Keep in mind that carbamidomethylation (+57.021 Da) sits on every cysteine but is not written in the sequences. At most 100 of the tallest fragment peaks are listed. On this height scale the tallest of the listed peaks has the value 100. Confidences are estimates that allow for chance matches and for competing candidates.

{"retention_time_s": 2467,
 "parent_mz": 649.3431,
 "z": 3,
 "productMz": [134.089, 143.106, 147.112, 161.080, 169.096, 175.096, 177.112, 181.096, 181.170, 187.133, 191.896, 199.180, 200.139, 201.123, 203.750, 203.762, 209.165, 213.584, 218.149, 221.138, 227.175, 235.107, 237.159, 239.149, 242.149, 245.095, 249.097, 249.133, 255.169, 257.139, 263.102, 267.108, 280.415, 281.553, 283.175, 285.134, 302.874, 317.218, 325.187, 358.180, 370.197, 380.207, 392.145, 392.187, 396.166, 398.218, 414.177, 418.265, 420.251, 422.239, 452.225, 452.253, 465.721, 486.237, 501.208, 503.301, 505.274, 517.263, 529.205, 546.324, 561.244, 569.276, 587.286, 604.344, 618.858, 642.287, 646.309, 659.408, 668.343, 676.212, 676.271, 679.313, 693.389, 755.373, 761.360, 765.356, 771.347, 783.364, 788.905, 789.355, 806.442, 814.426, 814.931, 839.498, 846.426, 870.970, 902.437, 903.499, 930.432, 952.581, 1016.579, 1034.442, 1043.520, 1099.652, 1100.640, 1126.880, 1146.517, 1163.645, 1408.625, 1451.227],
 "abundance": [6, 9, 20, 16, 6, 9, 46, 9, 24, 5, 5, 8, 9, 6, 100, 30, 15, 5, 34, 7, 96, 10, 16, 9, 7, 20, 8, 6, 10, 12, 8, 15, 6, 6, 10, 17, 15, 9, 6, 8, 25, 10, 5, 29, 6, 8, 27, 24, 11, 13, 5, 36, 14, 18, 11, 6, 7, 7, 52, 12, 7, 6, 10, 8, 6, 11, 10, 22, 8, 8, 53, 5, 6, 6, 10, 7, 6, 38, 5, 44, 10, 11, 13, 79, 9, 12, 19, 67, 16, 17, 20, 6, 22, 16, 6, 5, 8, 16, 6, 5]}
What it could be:
  (ac)-VLDFEHFLPM(ox)LQTVAK	very likely, 85%
Mods: acetylation on the N-terminus and oxidation on M10 | Formula: C91H140N20O25S | Error: +2.8 ppm | Matched intensity: 55% | Bond coverage: 14 of 15 | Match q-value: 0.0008 | From protein: Myosin light polypeptide 6 (Myl6, Q60605) | Measured neutral mass: 1945.007 Da | Order taken from the database: V1-L2
Peak assignments: 147.11 -> y(1) | 218.15 -> y(2) | 317.22 -> y(3) | 418.27 -> y(4) | 546.32 -> y(5) | 659.41 -> y(6) | 806.44 -> y(7) | 903.50 -> y(8) | 452.25 -> y(8)(2+) | 1016.58 -> y(9) | 1163.65 -> y(10) | 788.91 -> y(13)(2+) | 846.43 -> y(14)(2+) | 255.17 -> b(2) | 370.20 -> b(3) | 517.26 -> b(4) | 646.31 -> b(5) | 783.36 -> b(6) | 392.19 -> b(6)(2+) | 930.43 -> b(7) | 465.72 -> b(7)(2+) | 1043.52 -> b(8) | 200.14 -> y(2)-18 | 201.12 -> y(2)-17 | 839.50 -> y(8)-64 | 420.25 -> y(8)-64(2+) | 952.58 -> y(9)-64 | 1099.65 -> y(10)-64 | 814.43 -> y(14)-64(2+) | 237.16 -> b(2)-18 | 765.36 -> b(6)-18 | 227.18 -> a(2) | 755.37 -> a(6) | 902.44 -> a(7) | 358.18 -> int LPM(ox) | 392.15 -> int DFE | 396.17 -> int FEH-18 | 398.22 -> int HFL | 414.18 -> int FEH | 486.24 -> int PM(ox)LQ | 529.21 -> int DFEH | 561.24 -> int FEHF | 587.29 -> int PM(ox)LQT | 814.93 -> y(14)-64(2+)+i

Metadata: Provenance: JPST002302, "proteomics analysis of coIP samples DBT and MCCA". Material from Mus musculus was analysed. Conditions of this sample: treatment: IgG control pull-down. Protein cleavage by trypsin. The measurements used Q Exactive as the mass spectrometer and HCD for fragmentation.